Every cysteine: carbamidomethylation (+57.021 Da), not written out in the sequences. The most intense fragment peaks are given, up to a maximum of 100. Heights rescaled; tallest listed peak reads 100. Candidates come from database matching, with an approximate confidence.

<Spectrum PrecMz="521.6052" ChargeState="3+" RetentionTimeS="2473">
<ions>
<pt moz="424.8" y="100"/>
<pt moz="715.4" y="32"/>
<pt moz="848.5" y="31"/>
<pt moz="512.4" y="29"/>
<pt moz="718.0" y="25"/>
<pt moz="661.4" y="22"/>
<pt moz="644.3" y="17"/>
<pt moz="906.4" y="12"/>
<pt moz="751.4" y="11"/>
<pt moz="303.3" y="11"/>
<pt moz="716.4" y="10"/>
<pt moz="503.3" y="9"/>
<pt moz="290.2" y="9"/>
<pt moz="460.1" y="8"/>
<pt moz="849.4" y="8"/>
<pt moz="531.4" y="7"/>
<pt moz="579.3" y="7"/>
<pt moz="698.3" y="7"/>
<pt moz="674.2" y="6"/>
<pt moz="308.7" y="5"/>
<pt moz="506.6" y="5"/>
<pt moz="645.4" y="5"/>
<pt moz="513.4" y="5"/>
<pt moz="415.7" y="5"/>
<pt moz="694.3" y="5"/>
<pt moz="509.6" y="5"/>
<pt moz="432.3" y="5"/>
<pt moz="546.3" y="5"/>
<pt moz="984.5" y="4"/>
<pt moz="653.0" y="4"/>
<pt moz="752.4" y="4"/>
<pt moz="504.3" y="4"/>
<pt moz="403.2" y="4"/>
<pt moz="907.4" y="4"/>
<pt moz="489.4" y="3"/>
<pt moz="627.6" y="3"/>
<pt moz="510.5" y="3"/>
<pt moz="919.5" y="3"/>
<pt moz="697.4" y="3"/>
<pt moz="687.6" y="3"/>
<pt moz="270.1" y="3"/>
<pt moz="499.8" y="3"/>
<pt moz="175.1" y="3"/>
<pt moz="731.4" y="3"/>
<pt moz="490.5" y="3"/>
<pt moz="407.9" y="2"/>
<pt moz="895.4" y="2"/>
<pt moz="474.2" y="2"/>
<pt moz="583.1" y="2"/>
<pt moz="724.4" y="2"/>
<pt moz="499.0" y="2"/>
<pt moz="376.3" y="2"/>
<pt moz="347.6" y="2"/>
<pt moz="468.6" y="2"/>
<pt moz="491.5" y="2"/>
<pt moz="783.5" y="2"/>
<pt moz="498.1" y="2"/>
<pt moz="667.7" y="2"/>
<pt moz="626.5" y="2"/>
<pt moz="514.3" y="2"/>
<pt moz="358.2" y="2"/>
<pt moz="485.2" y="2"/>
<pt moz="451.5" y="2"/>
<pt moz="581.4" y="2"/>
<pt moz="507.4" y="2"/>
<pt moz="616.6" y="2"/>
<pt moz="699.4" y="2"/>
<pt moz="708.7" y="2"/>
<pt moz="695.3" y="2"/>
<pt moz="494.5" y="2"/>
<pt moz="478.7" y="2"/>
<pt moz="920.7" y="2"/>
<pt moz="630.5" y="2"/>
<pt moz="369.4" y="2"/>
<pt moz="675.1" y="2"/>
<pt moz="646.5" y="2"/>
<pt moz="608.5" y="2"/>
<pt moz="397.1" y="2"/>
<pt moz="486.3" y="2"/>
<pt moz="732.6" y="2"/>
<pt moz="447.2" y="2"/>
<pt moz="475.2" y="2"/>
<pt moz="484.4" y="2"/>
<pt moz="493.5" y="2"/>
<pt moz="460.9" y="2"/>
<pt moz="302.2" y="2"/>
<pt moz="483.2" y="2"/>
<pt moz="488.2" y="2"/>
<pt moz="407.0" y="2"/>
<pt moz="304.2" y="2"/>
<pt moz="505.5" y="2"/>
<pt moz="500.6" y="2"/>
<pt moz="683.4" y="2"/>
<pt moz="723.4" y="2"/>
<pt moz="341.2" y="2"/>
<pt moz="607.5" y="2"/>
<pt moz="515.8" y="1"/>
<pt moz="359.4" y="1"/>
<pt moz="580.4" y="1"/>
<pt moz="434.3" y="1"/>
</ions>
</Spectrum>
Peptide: KLCEIAPGDFEKR, 0.50 / KLCELAPGDFEKR, 0.50
The I/L forms fit the peaks equally well.
Annotation (top candidate): y7²⁺ at 424.8, b6 at 715.4, y7 at 848.5, y12²⁺ at 718.0, y11²⁺ at 661.4, b5 at 644.3, y6 at 751.4, y2 at 303.3, b6 isotope at 716.4, a4 at 503.3, y4²⁺ at 290.2, y8²⁺ at 460.1, y7 isotope at 849.4, b4 at 531.4, y4 at 579.3, b5 isotope at 645.4, y5 at 694.3, y3 at 432.3, b9 at 984.5, y6 isotope at 752.4, y8 at 919.5, b6-H2O at 697.4, y1 at 175.1, y6²⁺ at 376.3, b6²⁺ at 358.2, y5 isotope at 695.3, y8 isotope at 920.7, y4 isotope at 580.4

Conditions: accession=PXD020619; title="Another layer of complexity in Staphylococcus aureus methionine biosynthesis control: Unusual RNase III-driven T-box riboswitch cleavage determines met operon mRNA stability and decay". Source organism: Staphylococcus aureus subsp. aureus str. Newman. Experimental condition: strain: Newman; material: cells; medium: chemically defined medium without methionine; treatment: methionine addition after methionine deprivation; dose: 10 mM methionine; time: 60 min after methionine addition; method: Orbitrap Elite, label-free. Digested with trypsin. Spectra were acquired by CID fragmentation. Low-resolution MS/MS; allow 0.5 m/z on fragment masses.